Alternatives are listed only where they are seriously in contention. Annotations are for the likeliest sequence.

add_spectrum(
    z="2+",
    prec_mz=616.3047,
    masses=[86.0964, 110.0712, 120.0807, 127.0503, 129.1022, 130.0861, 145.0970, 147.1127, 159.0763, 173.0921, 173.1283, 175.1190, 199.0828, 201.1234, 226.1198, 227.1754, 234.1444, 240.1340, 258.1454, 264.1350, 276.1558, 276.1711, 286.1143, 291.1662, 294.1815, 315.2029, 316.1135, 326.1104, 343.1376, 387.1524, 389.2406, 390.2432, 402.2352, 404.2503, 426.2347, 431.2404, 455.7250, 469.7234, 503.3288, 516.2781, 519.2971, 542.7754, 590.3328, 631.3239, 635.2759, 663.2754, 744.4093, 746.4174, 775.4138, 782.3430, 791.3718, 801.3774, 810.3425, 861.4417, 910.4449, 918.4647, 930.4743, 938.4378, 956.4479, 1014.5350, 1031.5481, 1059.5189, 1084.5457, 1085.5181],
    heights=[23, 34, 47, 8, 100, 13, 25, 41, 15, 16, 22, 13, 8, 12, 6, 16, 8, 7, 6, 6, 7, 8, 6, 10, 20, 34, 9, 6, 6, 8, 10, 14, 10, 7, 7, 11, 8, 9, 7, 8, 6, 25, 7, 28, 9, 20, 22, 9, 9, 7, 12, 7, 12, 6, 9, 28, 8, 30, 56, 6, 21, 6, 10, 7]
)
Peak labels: 120.0807 imm(F); 129.1022 y1-H2O+; 130.0861 y1-NH3+; 147.1127 y1+; 276.1711 y2-H2O+; 294.1815 y2+; 469.7234 b7++; 635.2759 a5+; 663.2754 b5+; 782.3430 a6+; 810.3425 b6+; 910.4449 a7+; 938.4378 b7+; 1085.5181 b8+
Hits: {"[Acetyl]-EDYRGFKFK": "strong"}
Chemical formula: C58H82N14O16
Intensity explained: 33%
Observed mass: 1230.595 Da
Residues whose order the peaks leave open: E1-G5

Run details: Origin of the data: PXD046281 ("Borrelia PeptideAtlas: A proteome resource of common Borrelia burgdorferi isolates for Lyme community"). organism=Borreliella burgdorferi. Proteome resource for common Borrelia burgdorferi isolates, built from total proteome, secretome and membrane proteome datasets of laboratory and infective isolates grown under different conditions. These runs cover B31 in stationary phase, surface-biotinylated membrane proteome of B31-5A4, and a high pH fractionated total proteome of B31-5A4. Experimental condition: run type: fraction series; strain: B31-5A4; extract: total proteome, high pH reversed-phase fractionation; fraction: fraction 12.